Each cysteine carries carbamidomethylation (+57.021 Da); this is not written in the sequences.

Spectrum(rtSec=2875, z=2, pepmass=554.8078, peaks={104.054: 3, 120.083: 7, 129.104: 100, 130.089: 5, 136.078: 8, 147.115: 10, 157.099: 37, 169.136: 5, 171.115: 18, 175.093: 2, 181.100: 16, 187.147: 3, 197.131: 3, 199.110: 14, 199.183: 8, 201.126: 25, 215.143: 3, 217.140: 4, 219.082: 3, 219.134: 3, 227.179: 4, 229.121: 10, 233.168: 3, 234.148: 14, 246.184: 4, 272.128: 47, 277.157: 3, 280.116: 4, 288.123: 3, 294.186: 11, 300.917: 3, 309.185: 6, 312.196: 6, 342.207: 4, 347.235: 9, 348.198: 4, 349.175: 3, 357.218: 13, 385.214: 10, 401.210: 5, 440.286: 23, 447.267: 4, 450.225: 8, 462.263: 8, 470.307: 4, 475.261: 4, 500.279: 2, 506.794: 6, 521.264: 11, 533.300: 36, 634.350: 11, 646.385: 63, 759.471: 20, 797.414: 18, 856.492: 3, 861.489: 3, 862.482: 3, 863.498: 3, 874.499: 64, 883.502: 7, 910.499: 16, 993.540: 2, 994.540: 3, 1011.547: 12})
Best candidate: PTLYLATDSK
Est. probability: 0.99
Formula: C50H81N11O17
Monoisotopic mass: 1107.5812 Da
Precursor mass error: +17.9 ppm
Share of listed intensity explained: 39%
Bond coverage: 9 of 9
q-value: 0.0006
Observed mass: 1107.601 Da
Annotated peaks: 129.104 (y1-H2O+) | 130.089 (y1-NH3+) | 136.078 (Y immonium) | 147.115 (y1+) | 171.115 (a2+) | 181.100 (b2-H2O+) | 199.110 (b2+) | 234.148 (y2+) | 288.123 (int. ATD) | 294.186 (b3-H2O+) | 312.196 (b3+) | 348.198 (int. YLA) | 349.175 (y3+) | 401.210 (int. LATD) | 447.267 (a4+) | 450.225 (y4+) | 475.261 (b4+) | 521.264 (y5+) | 634.350 (y6+) | 797.414 (y7+) | 910.499 (y8+) | 993.540 (y9-H2O+) | 1011.547 (y9+)

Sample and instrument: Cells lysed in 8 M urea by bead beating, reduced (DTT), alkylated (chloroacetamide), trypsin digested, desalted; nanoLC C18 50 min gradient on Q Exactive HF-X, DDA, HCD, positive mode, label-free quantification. Sample details: material: bacterial cells; medium: meat simulation medium; time: exponential growth phase. Proteolysis was carried out with trypsin. Spectra were acquired by HCD fragmentation; the instrument was Q Exactive HF-X.